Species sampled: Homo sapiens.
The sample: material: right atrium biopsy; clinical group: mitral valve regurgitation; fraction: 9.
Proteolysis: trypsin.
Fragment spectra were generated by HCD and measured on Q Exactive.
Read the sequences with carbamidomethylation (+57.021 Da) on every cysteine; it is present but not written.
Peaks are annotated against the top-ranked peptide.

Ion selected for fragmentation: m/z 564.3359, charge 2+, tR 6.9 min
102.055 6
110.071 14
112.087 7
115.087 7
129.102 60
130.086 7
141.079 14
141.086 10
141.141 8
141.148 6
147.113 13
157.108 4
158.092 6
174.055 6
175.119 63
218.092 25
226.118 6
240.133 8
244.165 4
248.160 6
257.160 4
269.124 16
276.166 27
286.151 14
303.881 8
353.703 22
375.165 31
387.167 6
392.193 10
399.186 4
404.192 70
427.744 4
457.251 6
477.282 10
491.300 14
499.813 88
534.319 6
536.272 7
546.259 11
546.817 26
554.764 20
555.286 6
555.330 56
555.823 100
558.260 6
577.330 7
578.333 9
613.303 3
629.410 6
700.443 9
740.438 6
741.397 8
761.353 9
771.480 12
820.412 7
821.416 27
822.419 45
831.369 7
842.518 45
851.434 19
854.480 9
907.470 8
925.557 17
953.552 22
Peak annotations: 175.119: y1 +R, 629.410: y5, 700.443: y6 +A, 771.480: y7 +A, 842.518: y8 +A, 499.813: y9 2+ +R, 286.151: b2 +ER, 613.303: b6, 741.397: b7 +K, 854.480: b8 +L, 427.744: b8 2+, 953.552: b9 +V, 477.282: b9 2+, 157.108: y1-H2O, 158.092: y1-NH3, 257.160: y2-NH3, 491.300: y9-NH3 2+, 269.124: b2-NH3, 102.055: a1, 925.557: a9, 555.330: parent-H2O 2+, 555.823: parent-NH3 2+, 112.087: imm R-NH3
Suggested sequence: ERAAANKLVR
Posterior probability: 0.99
Runners-up: nothing close
Monoisotopic mass: 1126.6571 Da
Mass error: +0.1 ppm
Bond coverage: 9 of 9
From protein: Myosin-10 (MYH10, P35580)
Residues: 1836-1845
Observed mass: 1126.657 Da
Order taken from the database: none